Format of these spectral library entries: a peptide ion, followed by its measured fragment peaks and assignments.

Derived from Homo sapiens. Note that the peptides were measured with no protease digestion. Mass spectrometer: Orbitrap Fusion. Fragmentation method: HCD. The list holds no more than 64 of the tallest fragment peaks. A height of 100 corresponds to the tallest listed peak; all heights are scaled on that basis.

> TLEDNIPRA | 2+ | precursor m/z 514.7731
(814.404, 100.00) "y7"
(187.144, 93.80) "a2"
(343.209, 34.89) "y3"
(86.096, 31.01) "Imm-L/I"
(215.139, 30.42) "b2"
(685.362, 29.17) "y6"
(570.336, 24.11) "y5"
(326.182, 14.23) "y3-NH3"
(101.071, 10.68)
(456.293, 6.21) "y4"
(796.393, 5.76) "y7-H2O"
(143.118, 5.41)
(84.044, 5.40) "Imm-E-H2O"
(743.367, 5.36)
(341.109, 4.98) "int(EDN-H2O)"
(359.120, 4.46) "int(EDN)"
(686.336, 4.20) "b6"
(272.172, 4.08)
(505.767, 4.06) "p-H2O++"
(142.123, 3.70)
(669.309, 3.52) "b6-NH3"
(87.055, 3.49) "Imm-N"
(499.299, 3.48)
(230.077, 3.37) "int(DN)"
(129.102, 3.36)
(132.102, 3.35)
(229.130, 3.32) "y2-NH3"
(344.182, 3.31) "b3"
(927.488, 3.27) "y8"
(102.055, 3.15) "Imm-E"
(254.161, 3.13) "int(PR)"
(90.489, 3.12)
(84.081, 2.98)
(200.139, 2.95) "int(NI-CO)"
(407.707, 2.94) "y7++"
(237.135, 2.89)
(110.071, 2.87)
(801.344, 2.78)
(816.435, 2.75)
(246.156, 2.44) "y2"
(898.324, 2.37)
(199.180, 2.28)
(227.066, 2.23) "int(ED-H2O)"
(245.077, 2.23) "int(ED)"
(827.286, 2.22)
(255.146, 2.14)
(173.479, 2.11)
(668.331, 2.09) "b6-H2O"
(136.076, 1.97)
(426.198, 1.93)
(573.252, 1.83) "b5"
(120.081, 1.82)
(459.209, 1.82) "b4"
(228.134, 1.81) "int(NI)"
(243.134, 1.79) "int(LE)"
(169.134, 1.76)
(614.325, 1.75)
(553.310, 1.68) "y5-NH3"
(157.134, 1.59)
(185.165, 1.59)
(203.139, 1.56)
(408.723, 1.52)
(212.139, 1.52)
(556.225, 1.46) "b5-NH3"
How sure: 0.99

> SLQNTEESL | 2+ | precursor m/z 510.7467
(86.096, 100.00) "Imm-L/I"
(132.102, 78.08) "y1"
(173.128, 70.31) "a2"
(219.134, 65.58) "y2"
(889.389, 28.81) "b8"
(802.357, 28.27) "b7"
(201.123, 27.88) "b2"
(501.741, 23.74) "p-H2O++"
(84.044, 20.62) "Imm-E-H2O"
(544.274, 20.59) "b5"
(502.236, 19.14) "p-NH3++"
(102.055, 18.82) "Imm-E"
(101.071, 18.33) "Imm-Q"
(871.378, 17.33) "b8-H2O"
(872.371, 15.61) "b8-NH3"
(785.334, 13.89) "b7-NH3"
(673.316, 11.95) "b6"
(173.484, 10.97)
(197.128, 10.83)
(84.081, 9.28)
(329.182, 9.18) "b3"
(784.346, 8.94) "b7-H2O"
(169.133, 8.76)
(327.130, 8.59)
(348.177, 8.45) "y3"
(492.734, 8.14)
(445.199, 7.95)
(655.305, 7.90) "b6-H2O"
(312.192, 7.59)
(216.098, 7.59) "int(NT)"
(477.219, 7.40) "y4"
(443.225, 7.32) "b4"
(129.102, 7.07)
(330.166, 7.04) "y3-H2O"
(243.109, 6.56) "int(QN)"
(692.311, 5.96) "y6"
(578.266, 5.95) "y5"
(241.082, 5.89)
(226.082, 5.45)
(199.071, 5.43) "int(ES-H2O)"
(820.370, 5.42) "y7"
(326.146, 5.23)
(231.098, 5.18) "int(TE)"
(656.293, 5.16) "b6-NH3"
(198.087, 5.10) "int(NT-H2O)"
(873.362, 5.08)
(854.356, 4.97)
(328.114, 4.95)
(459.209, 4.81) "y4-H2O"
(674.306, 4.65)
(309.119, 4.59)
(110.071, 4.57)
(217.082, 4.47) "int(ES)"
(436.193, 4.38)
(526.263, 4.28) "b5-H2O"
(200.139, 4.22)
(87.055, 4.13) "Imm-N"
(438.162, 4.02)
(213.086, 4.02) "int(TE-H2O)"
(767.322, 3.91)
(203.102, 3.74) "int(TE-CO)"
(171.076, 3.73)
(155.118, 3.70)
(493.727, 3.67)
How sure: 0.99